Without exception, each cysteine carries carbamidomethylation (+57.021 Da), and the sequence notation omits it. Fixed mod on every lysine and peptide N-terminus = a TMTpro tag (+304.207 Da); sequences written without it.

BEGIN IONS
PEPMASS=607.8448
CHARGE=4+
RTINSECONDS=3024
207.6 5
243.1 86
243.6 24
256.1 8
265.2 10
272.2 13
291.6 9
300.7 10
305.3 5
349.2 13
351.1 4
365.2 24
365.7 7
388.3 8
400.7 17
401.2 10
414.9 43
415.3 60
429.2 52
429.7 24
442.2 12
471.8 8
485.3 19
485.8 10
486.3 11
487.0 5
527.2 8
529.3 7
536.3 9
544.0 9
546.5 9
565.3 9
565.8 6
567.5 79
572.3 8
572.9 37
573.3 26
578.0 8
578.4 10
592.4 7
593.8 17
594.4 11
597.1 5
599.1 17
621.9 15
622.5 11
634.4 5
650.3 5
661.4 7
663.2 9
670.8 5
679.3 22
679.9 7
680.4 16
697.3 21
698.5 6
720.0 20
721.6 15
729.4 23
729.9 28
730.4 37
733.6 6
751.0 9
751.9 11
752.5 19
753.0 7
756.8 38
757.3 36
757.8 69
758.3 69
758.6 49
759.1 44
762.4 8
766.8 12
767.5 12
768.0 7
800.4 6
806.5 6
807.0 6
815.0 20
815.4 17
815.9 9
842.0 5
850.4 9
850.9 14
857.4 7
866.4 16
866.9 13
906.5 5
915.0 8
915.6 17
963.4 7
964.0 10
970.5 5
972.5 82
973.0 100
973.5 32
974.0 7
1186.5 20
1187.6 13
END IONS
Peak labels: 973.0: b(13)++, 243.1: y(4)++, 567.5: y(13)+++, 415.3: y(8)+++, 429.2: b(6)++, 730.4: y(10)++, 365.2: b(4)++, 729.4: b(4), 679.3: y(9)++ or y(6)-H2O, 697.3: y(6), 815.0: y(12)++, 1186.5: b(9), 720.0: b(15)+++, 485.3: y(4), 593.8: b(9)++, 400.7: b(5)++, 866.4: b(11)++, 621.9: y(8)++, 850.9: y(13)++, 1187.6: b(9) iso1, 272.2: y(2), 349.2: y(6)++, 442.2: b(1), 485.8: b(7)++, 265.2: b(2)++, 300.7: b(3)++ or y(5)++, 663.2: y(16)+++, 565.3: y(7)++, 536.3: b(8)++, 529.3: b(2), 857.4: b(6), 698.5: y(6) iso1, 800.4: b(5), 970.5: b(7), 650.3: b(10)++
Candidate: HSAEAGLTDLKPDGRPR (very strong)
Monoisotopic mass: 2427.3480 Da
Error: +0.9 ppm
Backbone bonds with an ion: 12 of 16
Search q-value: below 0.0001
From protein: Regulator of the mannose operon, ManO (KY5_3191c, A0A291Q942)
Organism: Streptomyces formicae
Neutral mass: 2427.350 Da
Stretches of unproven order: A3-E4, P12-D13, G14-R15, P16-R17

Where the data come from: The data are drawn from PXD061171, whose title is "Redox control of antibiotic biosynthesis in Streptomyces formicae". Species of origin: Streptomyces formicae. Recorded for this sample: material: whole-cell biomass; medium: SFM agar; time: 5 days growth. Digestion protease: trypsin. Spectra from Orbitrap Eclipse, fragmentation method CID. Low-resolution MS/MS; allow 0.5 m/z on fragment masses.